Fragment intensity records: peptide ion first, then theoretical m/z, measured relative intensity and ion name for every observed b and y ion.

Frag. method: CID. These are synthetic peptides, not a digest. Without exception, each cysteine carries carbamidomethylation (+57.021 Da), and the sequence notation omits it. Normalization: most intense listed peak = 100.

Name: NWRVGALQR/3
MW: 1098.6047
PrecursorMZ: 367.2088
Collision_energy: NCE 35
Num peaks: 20
152.092 1 y2 2+
175.119 3 y1
208.634 1 y3 2+
278.653 3 b4 2+
301.130 8 b2
303.178 21 y2
307.164 3 b5 2+
322.198 3 y6 2+
400.248 100 y7 2+
416.262 17 y3
457.231 2 b3
487.299 8 y4
493.288 42 y8 2+
544.320 7 y5
556.299 2 b4
613.320 1 b5
643.389 3 y6
684.358 2 b6
797.442 1 b7
799.490 1 y7

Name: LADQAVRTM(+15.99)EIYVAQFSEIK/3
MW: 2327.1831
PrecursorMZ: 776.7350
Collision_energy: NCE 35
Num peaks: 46
260.197 8 y2
300.155 5 b3
312.174 5 y5 2+
376.203 9 y6 2+
389.239 20 y3
428.214 10 b4
428.238 10 b8 2+
461.256 8 y8 2+
476.271 28 y4
499.251 11 b5
566.277 30 b10 2+
598.320 15 b6
599.329 16 y10 2+
622.819 47 b11 2+
623.340 82 y5
704.350 99 b12 2+
737.368 12 y12 2+
751.398 53 y6
753.885 61 b13 2+
754.421 100 b7
787.892 10 y13 2+
789.403 11 b14 2+
822.436 99 y7
853.433 48 b15 2+
855.468 12 b8
865.943 45 y14 2+
921.504 79 y8
926.967 27 b16 2+
950.995 15 y16 2+
970.483 62 b17 2+
1002.504 12 b9
1015.025 42 y17 2+
1035.004 29 b18 2+
1072.538 36 y18 2+
1084.567 80 y9
1108.057 15 y19 2+
1131.546 16 b10
1197.651 8 y10
1244.630 14 b11
1326.694 7 y11
1407.694 9 b12
1506.762 2 b13
1574.777 1 y13
1577.799 1 b14
1730.878 1 y14
1900.984 1 y16

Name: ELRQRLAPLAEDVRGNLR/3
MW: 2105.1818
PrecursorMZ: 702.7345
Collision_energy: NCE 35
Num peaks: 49
200.121 1 b3 2+
230.137 1 y4 2+
243.134 1 b2
264.150 1 b4 2+
288.203 2 y2
308.188 1 y5 2+
342.201 2 b5 2+
357.722 100 y6 2+
399.235 4 b3
402.246 1 y3
415.236 10 y7 2+
434.262 3 b7 2+
459.267 12 y4
479.757 1 y8 2+
482.788 1 b8 2+
515.275 1 y9 2+
527.294 2 b4
539.330 2 b9 2+
574.849 6 b10 2+
615.369 2 y5
620.344 7 y11 2+
639.370 15 b11 2+
655.862 7 y12 2+
696.883 11 b12 2+
712.404 8 y13 2+
714.437 18 y6
746.418 2 b13 2+
790.455 3 y14 2+
796.479 1 b6
824.468 7 b14 2+
829.464 7 y7
852.979 2 b15 2+
854.484 6 y15 2+
867.516 2 b7
910.000 5 b16 2+
932.535 1 y16 2+
958.506 6 y8
964.569 1 b8
966.542 20 b17 2+
1029.544 1 y9
1077.653 1 b9
1142.628 1 y10
1148.690 1 b10
1239.680 1 y11
1277.732 3 b11
1310.718 1 y12
1392.759 11 b12
1423.802 1 y13
1491.828 1 b13

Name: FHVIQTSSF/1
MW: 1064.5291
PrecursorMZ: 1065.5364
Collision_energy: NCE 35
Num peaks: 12
340.150 1 y3
384.203 73 b3
441.198 6 y4
497.287 40 b4
569.257 9 y5
625.346 68 b5
682.341 24 y6
726.393 76 b6
781.409 10 y7
813.425 56 b7
900.457 100 b8
918.468 13 y8

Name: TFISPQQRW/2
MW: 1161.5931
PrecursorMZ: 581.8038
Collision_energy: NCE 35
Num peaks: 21
205.097 3 y1
249.123 48 b2
309.161 1 y4 2+
357.688 25 y5 2+
361.198 6 y2
362.207 24 b3
401.204 5 y6 2+
449.239 19 b4
457.746 48 y7 2+
479.759 8 b8 2+
489.257 5 y3
531.280 3 y8 2+
546.292 1 b5
617.315 2 y4
674.351 2 b6
714.368 53 y5
801.400 100 y6
802.409 31 b7
914.484 34 y7
958.510 5 b8
1061.553 1 y8

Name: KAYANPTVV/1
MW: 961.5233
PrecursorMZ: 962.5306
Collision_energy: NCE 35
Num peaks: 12
318.202 1 y3
363.203 1 b3
415.255 8 y4
434.240 3 b4
529.298 3 y5
548.283 11 b5
600.335 1 y6
645.336 5 b6
746.383 10 b7
763.398 1 y7
834.436 1 y8
845.452 100 b8

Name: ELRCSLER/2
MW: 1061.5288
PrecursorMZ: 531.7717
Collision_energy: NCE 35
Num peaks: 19
175.119 52 y1
243.134 3 b2
252.642 4 y4 2+
280.136 1 b4 2+
304.162 1 y2
323.652 1 b5 2+
332.658 1 y5 2+
380.195 1 b6 2+
399.235 12 b3
417.246 16 y3
444.716 1 b7 2+
504.278 39 y4
559.266 4 b4
646.298 12 b5
664.308 72 y5
759.382 45 b6
820.409 1 y6
888.424 100 b7
933.493 1 y7

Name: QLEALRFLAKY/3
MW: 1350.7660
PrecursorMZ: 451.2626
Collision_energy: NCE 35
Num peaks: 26
182.081 17 y1
242.150 4 b2
247.652 1 y4 2+
310.176 3 y2
321.186 4 y5 2+
371.193 3 b3
381.213 27 y3
399.237 100 y6 2+
429.745 3 b7 2+
442.230 3 b4
455.779 4 y7 2+
486.287 1 b8 2+
491.298 80 y8 2+
494.297 9 y4
521.806 1 b9 2+
555.314 2 b5
555.819 92 y9 2+
585.853 18 b10 2+
612.361 5 y10 2+
641.366 10 y5
711.415 1 b6
797.467 1 y6
858.483 1 b7
910.551 1 y7
971.567 1 b8
1042.604 1 b9

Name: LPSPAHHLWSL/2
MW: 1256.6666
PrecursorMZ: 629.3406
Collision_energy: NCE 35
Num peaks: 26
211.144 4 b2
219.134 4 y2
298.176 5 b3
302.166 1 b6 2+
370.696 2 b7 2+
395.229 1 b4
405.213 11 y3
427.238 6 b8 2+
466.266 2 b5
480.756 4 y8 2+
518.297 2 y4
520.277 66 b9 2+
524.272 17 y9 2+
563.793 100 b10 2+
572.799 38 y10 2+
603.325 12 b6
655.356 7 y5
740.384 11 b7
792.415 4 y6
853.468 32 b8
863.452 1 y7
960.505 15 y8
1039.547 9 b9
1047.537 10 y9
1126.579 3 b10
1144.590 1 y10

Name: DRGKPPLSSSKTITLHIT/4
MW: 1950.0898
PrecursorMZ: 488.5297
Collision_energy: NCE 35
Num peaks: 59
153.089 1 b4 3+
185.440 1 b5 3+
229.130 2 b4 2+
233.150 10 y2
242.150 1 y4 2+
272.135 2 b2
277.656 5 b5 2+
284.496 1 b8 3+
309.527 1 y8 3+
326.182 4 b6 2+
329.157 1 b3
338.538 1 y9 3+
342.517 2 b10 3+
349.216 4 y6 2+
370.208 6 y3
382.724 19 b7 2+
385.216 5 b11 3+
396.559 1 y11 3+
399.740 6 y7 2+
418.898 16 b12 3+
426.240 11 b8 2+
456.593 9 b13 3+
457.252 26 b4
463.787 70 y8 2+
466.605 6 y13 3+
469.756 8 b9 2+
483.293 1 y4
498.956 12 y14 3+
507.303 1 y9 2+
513.272 11 b10 2+
527.970 9 b15 3+
541.654 2 y15 3+
550.819 2 y10 2+
554.305 11 b5
560.661 2 y16 3+
577.320 100 b11 2+
584.340 34 y5
594.335 11 y11 2+
627.844 7 b12 2+
650.877 4 y12 2+
651.357 6 b6
684.386 2 b13 2+
697.424 17 y6
699.404 7 y13 2+
734.910 1 b14 2+
747.930 2 y14 2+
764.441 1 b7
791.452 4 b15 2+
798.472 4 y7
811.977 1 y15 2+
840.488 1 y16 2+
851.473 1 b8
859.981 1 b16 2+
926.567 1 y8
938.505 1 b9
1025.537 1 b10
1100.631 1 y10
1153.632 1 b11
1187.663 1 y11

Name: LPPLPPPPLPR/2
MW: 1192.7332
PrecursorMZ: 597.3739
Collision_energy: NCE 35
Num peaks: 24
211.144 7 b2
272.172 1 y2
290.184 1 y5 2+
308.197 10 b3
338.711 1 y6 2+
385.256 1 y3
387.237 32 y7 2+
421.281 65 b4
443.779 1 y8 2+
482.309 1 y4
492.305 13 y9 2+
518.334 3 b5
540.832 46 y10 2+
579.361 2 y5
615.386 1 b6
676.414 5 y6
712.439 1 b7
773.467 100 y7
809.492 1 b8
886.551 2 y8
922.576 1 b9
983.604 36 y9
1019.629 1 b10
1080.656 1 y10